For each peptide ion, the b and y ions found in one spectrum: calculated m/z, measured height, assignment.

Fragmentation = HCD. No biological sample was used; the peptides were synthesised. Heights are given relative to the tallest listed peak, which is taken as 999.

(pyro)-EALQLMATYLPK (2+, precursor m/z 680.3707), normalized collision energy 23
147.1128 120 y1
244.1656 819 y2
296.1605 290 b3
357.2496 210 y3
424.2191 939 b4
532.7941 160 y9^2
537.3031 869 b5
589.3361 160 y10^2
621.3607 400 y5
668.3436 320 b6
692.3978 909 y6
739.3807 200 b7
823.4382 999 y7
936.5223 629 y8
1064.5809 90 y9

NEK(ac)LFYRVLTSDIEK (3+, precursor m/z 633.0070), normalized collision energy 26
147.1128 50 y1
244.0928 110 b2
276.1554 40 y2
389.2395 50 y3
414.1983 190 b3
497.2613 80 b7^2
527.2824 40 b4
530.8035 100 y9^2
546.7955 60 b8^2
591.2985 30 y5
603.3375 20 b9^2
612.3351 200 y10^2
674.3508 30 b5
685.8694 589 y11^2
692.3461 180 y6
742.4114 849 y12^2
805.4302 60 y7
827.4642 999 y13^2
891.9855 130 y14^2
904.4986 10 y8
1092.5836 10 b8

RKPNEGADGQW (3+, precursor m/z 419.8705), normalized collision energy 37
205.0972 999 y1
285.2033 450 b2
313.1745 160 b5^2
341.6852 360 b6^2
377.2037 430 b7^2
434.7172 679 b8^2
496.2990 350 b4
625.3416 340 b5
682.3631 519 b6
753.4002 330 b7
868.4272 300 b8
925.4486 250 b9

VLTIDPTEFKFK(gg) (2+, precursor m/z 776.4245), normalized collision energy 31
213.1598 480 b2
261.1557 160 y1
314.2074 460 b3
505.7689 220 y7^2
536.3191 160 y3
542.3184 100 b5
683.3875 160 y4
812.4301 80 y5
1010.5306 999 y7
1125.5575 410 y8
1238.6416 130 y9
1291.6932 120 b11
1339.6892 130 y10

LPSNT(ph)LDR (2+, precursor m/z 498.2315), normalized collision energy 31
175.1190 150 y1
211.1441 60 b2
290.1459 60 y2
298.1761 20 b3
403.2299 140 y3
412.2191 20 b4
441.6895 999 y7^2
698.2869 60 y5
785.3189 260 y6
882.3717 140 y7

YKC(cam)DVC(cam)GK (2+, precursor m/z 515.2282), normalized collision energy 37
147.1128 150 y1
204.1343 170 y2
292.1656 160 b2
364.1649 639 y3
433.6966 270 y7^2
452.1962 40 b3
463.2333 260 y4
578.2603 170 y5
738.2909 999 y6
866.3859 110 y7

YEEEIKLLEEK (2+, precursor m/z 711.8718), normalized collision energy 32
147.1128 849 y1
276.1554 539 y2
293.1132 999 b2
405.1980 250 y3
422.1558 270 b3
518.2820 370 y4
551.1984 330 b4
565.8188 280 y9^2
630.3401 220 y10^2
631.3661 470 y5
664.2825 110 b5
759.4611 579 y6
792.3774 60 b6
872.5452 320 y7
905.4615 190 b7
1001.5878 270 y8
1018.5455 150 b8
1130.6304 539 y9
1147.5881 90 b9
1259.6730 180 y10
1276.6307 110 b10

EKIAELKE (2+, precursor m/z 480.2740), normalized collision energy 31
148.0604 387 y1
258.1448 226 b2
276.1554 870 y2
371.2289 500 b3
389.2395 564 y3
406.7475 113 b7^2
415.7527 210 y7^2
442.2660 129 b4
518.2820 274 y4
571.3086 177 b5
589.3192 999 y5
684.3926 177 b6
702.4033 854 y6
812.4876 32 b7
830.4982 32 y7

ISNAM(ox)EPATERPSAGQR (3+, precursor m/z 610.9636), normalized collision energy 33
175.1190 50 y1
201.1234 70 b2
315.1663 40 b3
386.2146 80 y7^2
450.7359 20 y8^2
501.2598 30 y9^2
536.7783 50 y10^2
585.3047 999 y11^2
615.3209 80 y6
649.8260 360 y12^2
723.3437 340 y13^2
758.8622 250 y14^2
771.4220 20 y7
815.8837 190 y15^2
859.3997 330 y16^2

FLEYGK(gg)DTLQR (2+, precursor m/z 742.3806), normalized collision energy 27
175.1190 130 y1
261.1598 629 b2
303.1775 130 y2
390.2024 509 b3
416.2616 90 y3
437.7407 20 y6^2
466.2514 90 y7^2
517.3093 190 y4
547.7831 350 y8^2
553.2657 60 b4
610.2871 30 b5
612.3044 450 y9^2
632.3362 340 y5
668.8464 300 y10^2
852.4250 90 b6
874.4741 210 y6
931.4955 999 y7
967.4520 70 b7
1068.4996 30 b8
1094.5588 969 y8
1181.5837 40 b9
1223.6014 699 y9
1309.6423 50 b10
1336.6855 30 y10

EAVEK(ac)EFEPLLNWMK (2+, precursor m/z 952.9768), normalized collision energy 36
147.1128 170 y1
201.0870 769 b2
278.1533 340 y2
300.1554 999 b3
429.1980 340 b4
464.2326 400 y3
578.2755 589 y4
599.3035 40 b5
691.3596 320 y5
728.3461 40 b6
804.4437 60 y6
901.4964 999 y7
1030.5391 130 y8
1177.6074 240 y9
1306.6500 190 y10